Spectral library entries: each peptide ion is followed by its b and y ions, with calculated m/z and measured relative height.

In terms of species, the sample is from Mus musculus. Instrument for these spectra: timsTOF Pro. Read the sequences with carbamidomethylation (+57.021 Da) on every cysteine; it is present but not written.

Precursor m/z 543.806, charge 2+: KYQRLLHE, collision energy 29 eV
398.203 49 y(3)+
420.224 25 b(3)+
511.287 25 y(4)+
576.325 15 b(4)+
667.389 6 y(5)+
689.409 100 b(5)+
795.447 94 y(6)+
802.493 94 b(6)+
939.552 44 b(7)+
958.510 77 y(7)+

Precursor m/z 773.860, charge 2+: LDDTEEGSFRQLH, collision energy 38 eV
344.145 48 b(3)+
445.193 42 b(4)+
553.320 53 y(4)+
574.235 36 b(5)+
700.389 58 y(5)+
703.278 74 b(6)+
760.300 52 b(7)+
787.421 41 y(6)+
844.442 10 y(7)+
973.485 100 y(8)+
1102.528 24 y(9)+

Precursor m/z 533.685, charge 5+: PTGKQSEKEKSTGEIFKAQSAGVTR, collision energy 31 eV
375.235 20 y(3)+
384.224 22 b(4)+
395.214 63 y(8)++
432.257 100 y(4)+
459.262 43 y(9)++
503.294 64 y(5)+
512.283 53 b(5)+
532.796 51 y(10)++
557.299 39 b(10)++
589.338 47 y(11)++
590.326 98 y(6)+
599.315 26 b(6)+
653.859 22 y(12)++
682.370 7 y(13)++
718.384 39 y(7)+
728.357 34 b(7)+
732.894 38 y(14)++
744.370 34 b(14)++
776.410 39 y(15)++
789.421 89 y(8)+
800.912 65 b(15)++
840.457 39 y(16)++
856.452 20 b(8)+
904.979 26 y(17)++
917.516 32 y(9)+
985.495 31 b(9)+
1064.585 6 y(10)+

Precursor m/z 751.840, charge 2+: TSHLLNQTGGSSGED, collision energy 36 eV
320.109 70 y(3)+
407.141 60 y(4)+
494.173 76 y(5)+
551.194 24 y(6)+
552.314 86 b(5)+
608.216 58 y(7)+
666.357 10 b(6)+
709.263 60 y(8)+
794.416 33 b(7)+
837.322 24 y(9)+
895.463 100 b(8)+
951.365 41 y(10)+
952.485 49 b(9)+
1009.506 24 b(10)+
1096.538 24 b(11)+

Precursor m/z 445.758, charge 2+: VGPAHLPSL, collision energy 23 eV
429.271 25 y(4)+
462.246 67 b(5)+
566.330 14 y(5)+
575.330 71 b(6)+
637.367 20 y(6)+
672.383 69 b(7)+
734.420 100 y(7)+
759.415 68 b(8)+
791.441 75 y(8)+

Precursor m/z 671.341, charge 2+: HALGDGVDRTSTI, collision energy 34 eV
322.187 100 b(3)+
379.209 39 b(4)+
421.229 39 y(4)+
494.236 84 b(5)+
551.257 48 b(6)+
577.330 65 y(5)+
650.326 81 b(7)+
692.357 42 y(6)+
765.353 34 b(8)+
791.426 56 y(7)+
848.447 27 y(8)+
963.474 47 y(9)+
1020.496 81 y(10)+
1022.501 9 b(10)+

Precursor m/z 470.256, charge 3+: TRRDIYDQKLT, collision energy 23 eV
321.688 12 b(5)++
403.219 13 b(6)++
460.733 25 b(7)++
489.303 10 y(4)+
524.762 24 b(8)++
529.284 11 b(4)+
588.810 100 b(9)++
604.330 14 y(5)+
642.368 5 b(5)+
645.352 26 b(10)++
654.357 12 y(10)++
767.393 4 y(6)+
805.432 8 b(6)+
880.477 8 y(7)+
920.458 8 b(7)+
1048.517 6 b(8)+